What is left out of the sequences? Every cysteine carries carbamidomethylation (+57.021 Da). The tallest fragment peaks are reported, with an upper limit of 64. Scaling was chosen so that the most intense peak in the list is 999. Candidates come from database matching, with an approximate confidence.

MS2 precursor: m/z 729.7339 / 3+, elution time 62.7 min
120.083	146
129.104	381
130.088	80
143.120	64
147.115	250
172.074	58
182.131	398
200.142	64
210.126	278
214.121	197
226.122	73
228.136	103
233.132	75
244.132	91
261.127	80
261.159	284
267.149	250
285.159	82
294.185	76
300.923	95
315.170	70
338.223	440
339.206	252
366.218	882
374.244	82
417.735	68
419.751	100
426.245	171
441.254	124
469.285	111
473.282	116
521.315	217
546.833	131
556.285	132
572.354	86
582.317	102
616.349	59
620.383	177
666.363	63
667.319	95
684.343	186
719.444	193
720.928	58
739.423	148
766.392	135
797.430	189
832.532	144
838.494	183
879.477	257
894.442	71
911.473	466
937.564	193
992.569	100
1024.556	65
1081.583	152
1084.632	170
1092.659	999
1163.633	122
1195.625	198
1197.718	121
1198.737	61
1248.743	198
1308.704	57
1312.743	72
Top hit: VNTISHNILNGLNLQDFFK, probability 99%
Formula: C99H155N27O29 | Calculated monoisotopic mass: 2186.1484 Da | Error: +14.4 ppm | Cleavages seen: 14 of 18 | Source protein: Peptidoglycan binding domain protein (BN424_mp0035, A0A1Z5AWZ2) | Residues the ladder does not order: V1-N2, I4-N7
Annotation: Imm-F at 120.083, y1-H2O at 129.104, y1-NH3 at 130.088, y1 at 147.115, b2 at 214.121, internal LNG at 285.159, y2 at 294.185, b3 at 315.170, y3 at 441.254, internal LNLQ at 469.285, y4 at 556.285, b11^2+ at 582.317, y5-NH3 at 667.319, y5 at 684.343, b7 at 766.392, y6 at 797.430, b8 at 879.477, y7-NH3 at 894.442, y7 at 911.473, b9 at 992.569, y8 at 1024.556, y9 at 1081.583, b11 at 1163.633, y10 at 1195.625, y11 at 1308.704

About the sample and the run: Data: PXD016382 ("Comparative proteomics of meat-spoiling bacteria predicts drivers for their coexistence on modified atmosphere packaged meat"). The protease here was trypsin. Tandem mass spectra were obtained on Q Exactive HF-X by means of HCD fragmentation.